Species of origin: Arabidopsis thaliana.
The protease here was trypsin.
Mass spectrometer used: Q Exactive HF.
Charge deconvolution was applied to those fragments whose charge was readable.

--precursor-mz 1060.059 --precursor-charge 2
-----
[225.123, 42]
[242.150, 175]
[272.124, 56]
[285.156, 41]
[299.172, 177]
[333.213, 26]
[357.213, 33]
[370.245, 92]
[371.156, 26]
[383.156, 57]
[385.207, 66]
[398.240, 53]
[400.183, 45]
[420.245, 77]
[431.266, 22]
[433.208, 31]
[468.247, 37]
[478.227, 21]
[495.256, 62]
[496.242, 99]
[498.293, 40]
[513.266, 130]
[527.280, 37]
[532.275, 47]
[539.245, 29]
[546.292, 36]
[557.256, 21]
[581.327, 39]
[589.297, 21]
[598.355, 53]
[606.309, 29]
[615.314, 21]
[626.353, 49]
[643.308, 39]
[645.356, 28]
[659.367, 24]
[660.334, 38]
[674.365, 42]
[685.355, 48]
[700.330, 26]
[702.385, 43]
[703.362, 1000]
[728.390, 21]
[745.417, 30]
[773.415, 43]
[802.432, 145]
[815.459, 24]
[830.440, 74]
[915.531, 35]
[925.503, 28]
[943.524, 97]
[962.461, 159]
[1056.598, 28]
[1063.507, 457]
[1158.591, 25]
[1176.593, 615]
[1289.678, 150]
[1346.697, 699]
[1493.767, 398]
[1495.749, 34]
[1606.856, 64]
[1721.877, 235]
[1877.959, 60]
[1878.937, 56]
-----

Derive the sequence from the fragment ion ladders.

The precursor appears at m/z 1060.059 with charge 2+; its neutral mass is 2118.103 Da.

y series | from C-terminus | start H2O + H+ (19.018):
y 333.213: +314.195 = a gap, left open
y 420.245: +87.032 = S
y 606.309: +186.064 = tentatively W, or A + D, or E + G, order unknown
y 703.362: +97.053 = P
y 802.432: +99.070 = V
y 962.461: +160.029 = C(+57.02)
y 1063.507: +101.046 = T
y 1176.593: +113.086 = L/I
y 1289.678: +113.085 = L/I
y 1346.697: +57.019 = G
y 1493.767: +147.070 = F
y 1606.856: +113.089 = L/I
y 1721.877: +115.021 = D
y 1877.959: +156.082 = tentatively R, or G + V, order unknown
Whole peptide (MH+) minus the last y ion: 241.15 = tentatively L/I + Q, order unknown

b series, N-terminal residue first, counted from a proton (1.007):
b2 242.150: +241.143 = tentatively L/I + Q, order unknown
b3 299.172: +57.022 = G
b4 398.240: +99.068 = V
b5 513.266: +115.026 = D
b6 626.353: +113.087 = L/I
b7 773.415: +147.062 = F
b8 830.440: +57.025 = G
b9 943.524: +113.084 = L/I

These singly charged ions give only part of the sequence: (241.143 Da)GVDLFGLLTC(cam)VP(186.064 Da)S(314.195 Da). Any L could be I.

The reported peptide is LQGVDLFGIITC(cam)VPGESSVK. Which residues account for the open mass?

- LQ: calculated 241.143, observed 241.143
- GE: calculated 186.064, observed 186.064
- SVK: calculated 314.195, observed 314.195
The peptide's calculated mass is 2118.103 Da.

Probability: 0.99
Ions assigned: y3 (333.213), y4 (420.245), y6 (606.309), y7 (703.362), y8 (802.432), y9 (962.461), y10 (1063.507), y11 (1176.593), y12 (1289.678), y13 (1346.697), y14 (1493.767), y15 (1606.856), y16 (1721.877), y18 (1877.959), b2 (242.150), b3 (299.172), b4 (398.240), b5 (513.266), b6 (626.353), b7 (773.415), b8 (830.440), b9 (943.524), y7-H2O (685.355), y11-H2O (1158.591), b2-NH3 (225.123), b5-H2O (495.256), b5-NH3 (496.242), a4 (370.245), a6 (598.355), a9 (915.531), int GVD (272.124), int QGV (285.156), int PGES (371.156), int GVDL (385.207), int QGVD (400.183), int LFGI (431.266), int DLFG (433.208), int PGESSV (557.256)